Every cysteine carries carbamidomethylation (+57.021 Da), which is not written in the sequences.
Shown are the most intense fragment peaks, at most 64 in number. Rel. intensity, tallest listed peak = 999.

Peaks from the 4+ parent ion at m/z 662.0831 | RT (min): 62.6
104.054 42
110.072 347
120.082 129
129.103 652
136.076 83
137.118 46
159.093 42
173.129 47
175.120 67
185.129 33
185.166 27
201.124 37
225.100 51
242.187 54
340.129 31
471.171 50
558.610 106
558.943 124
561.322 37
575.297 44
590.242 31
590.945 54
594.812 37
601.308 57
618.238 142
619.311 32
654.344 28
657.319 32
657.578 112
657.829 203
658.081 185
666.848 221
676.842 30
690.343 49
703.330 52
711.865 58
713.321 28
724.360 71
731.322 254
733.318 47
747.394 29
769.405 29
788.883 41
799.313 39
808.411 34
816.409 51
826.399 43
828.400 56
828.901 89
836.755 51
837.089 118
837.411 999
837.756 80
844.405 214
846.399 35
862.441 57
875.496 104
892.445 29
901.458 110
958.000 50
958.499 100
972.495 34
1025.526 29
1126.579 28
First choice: HSDMFLLKPEDGREDKWVWTR (0.99)
Modified residues: none
Molecular formula: C119H177N33O34S
Theoretical neutral mass: 2644.2856 Da
Precursor mass error: +6.7 ppm
Intensity explained: 75%
Backbone bonds with an ion: 16 of 20
Protein match: Kelch domain-containing protein 4 (KLHDC4, Q8TBB5)
Species: Homo sapiens
Measured neutral mass: 2644.303 Da
Matched peaks:
ion	m/z
imm M	104.054
imm H	110.072
imm F	120.082
imm W	159.093
y1	175.120
b2	225.100
int LK	242.187
b3	340.129
b4	471.171
y13³⁺	558.610
y13³⁺ M+1	558.943
y4	561.322
a5	590.242
b15³⁺	590.945
y14³⁺	601.308
b5	618.238
b11²⁺	657.319
precursor-H2O⁴⁺	657.578
precursor-NH3⁴⁺	657.829
precursor-NH3⁴⁺ M+1	658.081
y10²⁺	666.848
a6	703.330
b6-H2O	713.321
y11²⁺	724.360
b6	731.322
y5	747.394
y18³⁺	769.405
y12²⁺	788.883
a7	816.409
b7-H2O	826.399
b14²⁺	828.400
y13-NH3²⁺	828.901
y20³⁺	836.755
y20³⁺ M+1	837.089
y13²⁺	837.411
b7	844.405
y6	875.496
y14-H2O²⁺	892.445
y14²⁺	901.458
y15²⁺	958.000
y15²⁺ M+1	958.499
b8	972.495

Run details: Biological source: Homo sapiens. Experimental condition: extract: whole proteome; method: triplex SILAC (light/medium/heavy), basic reversed-phase fractionation, Q Exactive; silac mix: light DMSO, medium lenalidomide 1 uM, heavy lenalidomide 10 uM; fraction: 16. Protein cleavage by trypsin. Fragment ions were generated by HCD.